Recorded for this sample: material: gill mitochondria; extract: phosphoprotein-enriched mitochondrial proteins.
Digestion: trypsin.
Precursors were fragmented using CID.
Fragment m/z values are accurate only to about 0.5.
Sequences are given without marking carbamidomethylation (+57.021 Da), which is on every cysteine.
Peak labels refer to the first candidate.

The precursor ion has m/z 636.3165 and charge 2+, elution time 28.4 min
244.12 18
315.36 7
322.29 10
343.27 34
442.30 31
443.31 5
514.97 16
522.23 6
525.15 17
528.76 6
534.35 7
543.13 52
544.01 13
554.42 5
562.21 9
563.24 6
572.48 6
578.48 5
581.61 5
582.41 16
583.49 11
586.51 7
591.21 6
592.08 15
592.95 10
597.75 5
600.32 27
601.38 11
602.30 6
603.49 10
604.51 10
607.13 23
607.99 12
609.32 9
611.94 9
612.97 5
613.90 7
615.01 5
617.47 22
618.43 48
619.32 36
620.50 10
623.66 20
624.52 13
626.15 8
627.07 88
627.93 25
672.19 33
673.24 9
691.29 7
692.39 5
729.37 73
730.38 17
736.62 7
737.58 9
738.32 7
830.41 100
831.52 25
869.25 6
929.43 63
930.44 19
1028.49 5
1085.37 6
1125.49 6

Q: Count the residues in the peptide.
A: Its length is 13 residues.

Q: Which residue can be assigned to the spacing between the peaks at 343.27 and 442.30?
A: The peaks are 99.03 apart, matching valine (V) with residue mass 99.07.

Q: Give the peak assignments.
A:
| m/z | ion |
|---|---|
| 244.12 | b3 |
| 343.27 | b4 |
| 442.30 | b5 |
| 514.97 | y10^2 |
| 582.41 | b7-H2O |
| 600.32 | b7 |
| 601.38 | b7 13C |
| 627.07 | precursor-H2O^2 |
| 672.19 | y6 |
| 673.24 | y6 13C |
| 729.37 | y7 |
| 730.38 | y7 13C |
| 830.41 | y8 |
| 831.52 | y8 13C |
| 929.43 | y9 |
| 930.44 | y9 13C |
| 1028.49 | y10 |
| 1125.49 | b12 |

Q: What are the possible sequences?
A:
1. DGAVVTGPNDAQK, near certain, 99%

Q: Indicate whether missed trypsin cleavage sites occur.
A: There are none.

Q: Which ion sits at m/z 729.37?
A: The ion observed at m/z 729.37 is y7. It represents the last 7 residues (GPNDAQK), charge 1+.